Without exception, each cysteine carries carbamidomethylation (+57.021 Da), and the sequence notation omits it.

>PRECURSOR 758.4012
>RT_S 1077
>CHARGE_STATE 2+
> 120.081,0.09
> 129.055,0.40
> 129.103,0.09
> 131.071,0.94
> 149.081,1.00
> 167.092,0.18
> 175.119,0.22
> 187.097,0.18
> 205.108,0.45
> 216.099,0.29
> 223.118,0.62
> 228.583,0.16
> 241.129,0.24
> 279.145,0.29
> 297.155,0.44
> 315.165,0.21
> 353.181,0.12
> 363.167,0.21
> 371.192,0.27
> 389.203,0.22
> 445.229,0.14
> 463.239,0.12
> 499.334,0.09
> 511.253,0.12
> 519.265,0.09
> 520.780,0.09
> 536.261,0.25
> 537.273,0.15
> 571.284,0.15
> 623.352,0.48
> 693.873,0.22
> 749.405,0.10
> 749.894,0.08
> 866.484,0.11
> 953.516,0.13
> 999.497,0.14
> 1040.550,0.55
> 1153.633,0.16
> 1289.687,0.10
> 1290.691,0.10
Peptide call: TNFISSHTEKPVR
Match confidence: very strong
Precursor mass error: +2.4 ppm
Share of listed intensity explained: 20%
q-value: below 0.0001
Protein: Activating signal cointegrator 1 complex subunit 3 (ASCC3, Q8N3C0)
Measured neutral mass: 1514.788 Da
Order taken from the database: T1-N2, H7-E9, K10-V12
Fragment annotation: immonium F (120.081) | y1 (175.119) | b2 (216.099) | b3 (363.167) | y4 (499.334) | y9(2+) (520.780) | p-NH3(2+) (749.894) | y7 (866.484) | y8 (953.516) | y9 (1040.550) | y10 (1153.633)

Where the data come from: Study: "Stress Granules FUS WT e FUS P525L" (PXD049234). The sample under study is from Homo sapiens. Experimental condition: material: stress granule immunoprecipitate; genotype: FUS wild type; treatment: anti-GFP pull-down (GFP-G3BP1); stress: sodium arsenite 0.5 mM. Protease used: trypsin. How were the spectra acquired? On Orbitrap Exploris 480, using HCD.